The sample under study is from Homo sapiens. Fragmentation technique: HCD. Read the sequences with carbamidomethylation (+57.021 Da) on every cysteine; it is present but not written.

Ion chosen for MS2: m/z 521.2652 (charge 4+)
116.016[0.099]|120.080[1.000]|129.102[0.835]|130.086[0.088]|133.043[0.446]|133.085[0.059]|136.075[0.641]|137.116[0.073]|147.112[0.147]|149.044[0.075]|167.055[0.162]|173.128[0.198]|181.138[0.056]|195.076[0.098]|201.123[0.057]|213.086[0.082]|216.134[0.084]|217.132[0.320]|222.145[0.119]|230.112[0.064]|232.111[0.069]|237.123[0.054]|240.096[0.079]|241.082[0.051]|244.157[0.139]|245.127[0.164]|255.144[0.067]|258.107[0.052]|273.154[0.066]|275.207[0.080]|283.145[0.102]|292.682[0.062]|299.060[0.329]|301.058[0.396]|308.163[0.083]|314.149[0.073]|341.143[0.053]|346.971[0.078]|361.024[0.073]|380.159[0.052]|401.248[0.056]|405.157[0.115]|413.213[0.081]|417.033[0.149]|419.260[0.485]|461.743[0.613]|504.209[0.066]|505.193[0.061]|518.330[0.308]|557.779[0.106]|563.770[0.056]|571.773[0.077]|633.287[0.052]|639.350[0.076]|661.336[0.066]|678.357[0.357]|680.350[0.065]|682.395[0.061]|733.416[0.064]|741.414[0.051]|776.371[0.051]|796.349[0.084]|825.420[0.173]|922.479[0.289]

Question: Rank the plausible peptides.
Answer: QETYKYFSLPFCVGSKK (99%)

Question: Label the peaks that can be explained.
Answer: 120.080 [F immonium]; 129.102 [y1-H2O]; 136.075 [Y immonium]; 461.743 [y8++]; 419.260 [y4]; 133.043 [C(cam) immonium]; 678.357 [y6]; 217.132 [internal-PF-CO]; 518.330 [y5]; 922.479 [y8]; 173.128 [internal-SL-CO]; 825.420 [y7]; 245.127 [internal-PF]; 147.112 [y1]; 405.157 [internal-PFC]; 130.086 [y1-NH3]; 216.134 [internal-SK]; 796.349 [b6-NH3]; 308.163 [y8+++]; 413.213 [y7++]; 275.207 [y2]; 240.096 [b2-H2O]; 571.773 [b9-H2O++]; 255.144 [internal-GSK-H2O]; 273.154 [internal-GSK]; 504.209 [b4-H2O]; 661.336 [y6-NH3]; 230.112 [a2]; 505.193 [b4-NH3]; 201.123 [internal-SL]; 401.248 [y4-H2O]; 341.143 [b3-H2O]; 258.107 [b2]; 633.287 [b5-NH3]; 241.082 [b2-NH3]

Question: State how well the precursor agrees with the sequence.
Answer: We calculate m/z 521.2646, so the error is +1.2 ppm.

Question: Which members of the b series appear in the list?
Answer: b2.

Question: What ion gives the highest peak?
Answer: The signal at m/z 120.080 corresponds to F immonium, namely the immonium ion of phenylalanine.

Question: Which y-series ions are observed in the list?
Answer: y1, y2, y4, y5, y6, y7 and y8.